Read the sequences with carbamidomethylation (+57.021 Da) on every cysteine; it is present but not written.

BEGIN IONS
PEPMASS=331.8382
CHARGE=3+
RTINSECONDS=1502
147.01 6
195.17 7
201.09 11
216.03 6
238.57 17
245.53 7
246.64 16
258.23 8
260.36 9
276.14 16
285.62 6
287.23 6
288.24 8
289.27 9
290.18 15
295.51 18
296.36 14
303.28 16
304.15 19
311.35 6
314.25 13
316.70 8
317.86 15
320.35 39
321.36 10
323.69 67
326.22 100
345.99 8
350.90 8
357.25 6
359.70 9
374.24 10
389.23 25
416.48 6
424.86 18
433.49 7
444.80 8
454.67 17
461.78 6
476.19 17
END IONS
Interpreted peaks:
- y1, 147.01
- y4, 476.19
- y4^2, 238.57
- b5^2 or y5^2, 303.28
- y3 or b3, 389.23
- precursor-H2O^3, 326.22
Interpretation: EMKESKNK
Assignment confidence: 40%
Not ruled out: something else [60%]
Neutral mass: 992.493 Da

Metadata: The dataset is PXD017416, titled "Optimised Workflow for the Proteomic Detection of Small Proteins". Derived from Bacillus subtilis subsp. subtilis str. 168. Sample details: strain: 168 trp+; material: cells; extract: Lys-C digest; method: LTQ Orbitrap Elite, CID. Fragmentation used: CID. Low-resolution MS/MS; allow 0.5 m/z on fragment masses.